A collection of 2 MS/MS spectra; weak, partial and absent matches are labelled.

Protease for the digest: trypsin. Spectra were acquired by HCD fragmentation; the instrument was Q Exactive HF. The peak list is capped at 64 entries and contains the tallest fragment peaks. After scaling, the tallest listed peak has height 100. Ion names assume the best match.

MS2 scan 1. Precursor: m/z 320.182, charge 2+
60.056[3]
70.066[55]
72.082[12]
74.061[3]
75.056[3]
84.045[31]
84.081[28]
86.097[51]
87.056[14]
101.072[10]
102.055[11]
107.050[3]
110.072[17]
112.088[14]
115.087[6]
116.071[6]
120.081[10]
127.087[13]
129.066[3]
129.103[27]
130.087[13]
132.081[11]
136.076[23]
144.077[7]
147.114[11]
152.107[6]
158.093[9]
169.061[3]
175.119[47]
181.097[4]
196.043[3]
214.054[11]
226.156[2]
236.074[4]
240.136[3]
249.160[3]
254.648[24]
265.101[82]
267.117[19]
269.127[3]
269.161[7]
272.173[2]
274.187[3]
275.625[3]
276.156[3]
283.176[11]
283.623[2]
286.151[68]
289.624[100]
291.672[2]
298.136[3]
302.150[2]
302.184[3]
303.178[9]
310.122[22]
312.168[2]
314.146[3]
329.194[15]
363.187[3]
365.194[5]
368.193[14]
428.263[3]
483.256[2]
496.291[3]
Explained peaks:
y1 175.119
y2 272.173
y3 329.194
y4 428.263
y6^2 291.672
b5 368.193
y1-NH3 158.093
y3-NH3 312.168
a2 127.087
Imm-P 70.066
Imm-V 72.082
Imm-R-NH3 112.088
Proposed peptides: {"GPGVGPR": 0.75, "another sequence or form": 0.25}

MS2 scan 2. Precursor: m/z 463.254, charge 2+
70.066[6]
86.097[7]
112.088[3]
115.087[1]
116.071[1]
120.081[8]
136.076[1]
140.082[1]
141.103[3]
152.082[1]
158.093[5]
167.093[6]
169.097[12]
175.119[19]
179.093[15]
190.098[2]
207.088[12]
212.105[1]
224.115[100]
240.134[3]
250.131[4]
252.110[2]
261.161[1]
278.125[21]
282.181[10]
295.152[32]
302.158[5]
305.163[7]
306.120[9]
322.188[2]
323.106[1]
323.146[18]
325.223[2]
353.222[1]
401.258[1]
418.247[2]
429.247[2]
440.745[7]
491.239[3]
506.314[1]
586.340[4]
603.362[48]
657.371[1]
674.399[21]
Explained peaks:
y1 175.119
y2 322.188
y4 506.314
y5 603.362
y6 674.399
b3 252.110
b4 323.146
y1-NH3 158.093
y2-NH3 305.163
y5-NH3 586.340
y6-NH3 657.371
a2 167.093
a3 224.115
a4 295.152
internal AP-CO 141.103
internal AP 169.097
internal APL 282.181
internal PLAF 429.247
Imm-P 70.066
Imm-L/I 86.097
Imm-R-NH3 112.088
Imm-F 120.081
Proposed peptides: {"HGGAPLAFR": 0.75, "another sequence or form": 0.25}